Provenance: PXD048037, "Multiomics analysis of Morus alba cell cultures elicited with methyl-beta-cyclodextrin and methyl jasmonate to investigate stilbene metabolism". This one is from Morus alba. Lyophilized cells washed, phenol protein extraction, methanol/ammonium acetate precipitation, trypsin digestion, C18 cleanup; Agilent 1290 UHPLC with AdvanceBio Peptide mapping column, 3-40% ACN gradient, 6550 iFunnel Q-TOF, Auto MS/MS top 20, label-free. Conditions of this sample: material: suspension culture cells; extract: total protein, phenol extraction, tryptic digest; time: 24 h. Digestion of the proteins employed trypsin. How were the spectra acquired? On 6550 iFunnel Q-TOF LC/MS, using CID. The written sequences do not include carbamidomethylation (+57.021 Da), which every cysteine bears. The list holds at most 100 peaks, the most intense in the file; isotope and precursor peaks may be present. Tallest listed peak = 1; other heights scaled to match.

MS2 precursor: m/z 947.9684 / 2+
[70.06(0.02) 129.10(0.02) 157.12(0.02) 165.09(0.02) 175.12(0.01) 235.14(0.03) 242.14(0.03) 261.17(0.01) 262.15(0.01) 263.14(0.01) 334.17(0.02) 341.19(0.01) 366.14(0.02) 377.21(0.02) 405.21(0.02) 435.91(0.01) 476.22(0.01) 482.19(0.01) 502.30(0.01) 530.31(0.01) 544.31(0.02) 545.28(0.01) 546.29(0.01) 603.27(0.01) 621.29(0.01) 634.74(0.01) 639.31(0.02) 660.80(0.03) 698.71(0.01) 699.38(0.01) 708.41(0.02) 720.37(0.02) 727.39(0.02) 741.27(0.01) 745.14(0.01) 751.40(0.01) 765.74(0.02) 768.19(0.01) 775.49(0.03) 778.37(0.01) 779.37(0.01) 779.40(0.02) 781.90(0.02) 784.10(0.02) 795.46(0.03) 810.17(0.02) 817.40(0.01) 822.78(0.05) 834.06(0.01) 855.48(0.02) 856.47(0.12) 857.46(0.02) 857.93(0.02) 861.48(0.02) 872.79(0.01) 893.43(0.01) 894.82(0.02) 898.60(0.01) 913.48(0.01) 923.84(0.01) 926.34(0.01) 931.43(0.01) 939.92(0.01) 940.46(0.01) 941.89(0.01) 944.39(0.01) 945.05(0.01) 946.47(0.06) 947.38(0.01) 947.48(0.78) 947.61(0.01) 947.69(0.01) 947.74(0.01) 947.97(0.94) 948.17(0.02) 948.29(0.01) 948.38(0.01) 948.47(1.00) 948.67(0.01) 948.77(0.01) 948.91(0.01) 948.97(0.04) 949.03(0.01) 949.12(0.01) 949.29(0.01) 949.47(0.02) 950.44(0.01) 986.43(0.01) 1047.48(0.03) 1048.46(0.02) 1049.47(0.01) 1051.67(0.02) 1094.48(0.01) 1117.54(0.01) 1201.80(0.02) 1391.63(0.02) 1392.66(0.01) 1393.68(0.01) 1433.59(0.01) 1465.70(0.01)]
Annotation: 175.12 -> y1 | 262.15 -> y2 | 778.37 -> y7 | 893.43 -> y8 | 950.44 -> y9 | 1047.48 -> y10 | 1391.63 -> y13 | 263.14 -> b2 | 334.17 -> b3 | 405.21 -> b4 | 720.37 -> b7 | 1117.54 -> b11 | 817.40 -> b16 2+ | 235.14 -> a2 | 947.97 -> precursor 2+ | 70.06 -> imm(P) | 779.37 -> y7 iso1
Candidates:
1. VYAAVSEKPGDSFPNASR 0.99
PTMs: none
Formula: C83H127N23O28
Mass error: +0.1 ppm
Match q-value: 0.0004
Protein match: Elongation factor 1-beta 1 (L484_022530, W9R533)
Observed mass: 1893.922 Da
Order taken from the database: V1-Y2, S6-E7, S12-A16